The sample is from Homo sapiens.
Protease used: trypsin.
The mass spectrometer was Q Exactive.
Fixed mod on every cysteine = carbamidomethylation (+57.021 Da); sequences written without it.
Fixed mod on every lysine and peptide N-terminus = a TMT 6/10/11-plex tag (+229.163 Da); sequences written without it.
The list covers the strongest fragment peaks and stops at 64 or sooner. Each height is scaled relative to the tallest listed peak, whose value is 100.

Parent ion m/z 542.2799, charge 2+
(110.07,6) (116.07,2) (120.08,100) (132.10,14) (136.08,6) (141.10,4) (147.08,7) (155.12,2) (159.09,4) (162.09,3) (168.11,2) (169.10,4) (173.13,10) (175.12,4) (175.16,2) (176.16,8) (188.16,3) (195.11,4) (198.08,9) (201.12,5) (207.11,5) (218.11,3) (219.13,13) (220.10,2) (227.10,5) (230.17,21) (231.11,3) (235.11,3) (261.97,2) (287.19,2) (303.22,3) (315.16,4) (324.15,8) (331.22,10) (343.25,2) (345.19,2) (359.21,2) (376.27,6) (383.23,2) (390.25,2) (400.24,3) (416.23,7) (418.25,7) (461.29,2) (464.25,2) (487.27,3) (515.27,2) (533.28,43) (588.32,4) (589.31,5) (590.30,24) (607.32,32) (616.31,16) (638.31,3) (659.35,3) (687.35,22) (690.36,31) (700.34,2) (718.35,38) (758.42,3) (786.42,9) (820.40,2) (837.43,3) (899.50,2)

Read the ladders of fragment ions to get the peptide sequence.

Precursor m/z 542.2799 at 2+ works out to 1082.545 Da neutral mass.

With a proton (1.007) as the starting point, the b ladder from the N-terminus reads:
b1 331.22: +330.21 = T with the terminal +229.16
b2 418.25: +87.03 = S
b3 533.28: +115.03 = D
b4 590.30: +57.02 = G
b5 718.35: +128.05 = Q
From the final b ion to the whole peptide (MH+ minus water): 347.19 = an unassigned stretch

The steps fix TSDGQ<347.19>, where a mass stands for residues that they leave open.

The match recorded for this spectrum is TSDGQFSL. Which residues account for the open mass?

347.19: FSL, 347.185 by calculation
Its calculated mass is 1082.545 Da, and the precursor gives 1082.545.

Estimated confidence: 99%
Peak annotations:
* 120.08 = F immonium
* 132.10 = y1
* 201.12 = y2-H2O
* 207.11 = int FS-CO
* 219.13 = y2
* 230.17 = tag ion
* 235.11 = int FS
* 303.22 = a1
* 331.22 = b1
* 390.25 = a2
* 400.24 = b2-H2O
* 418.25 = b2
* 515.27 = b3-H2O
* 533.28 = b3
* 590.30 = b4
* 690.36 = a5
* 700.34 = b5-H2O
* 718.35 = b5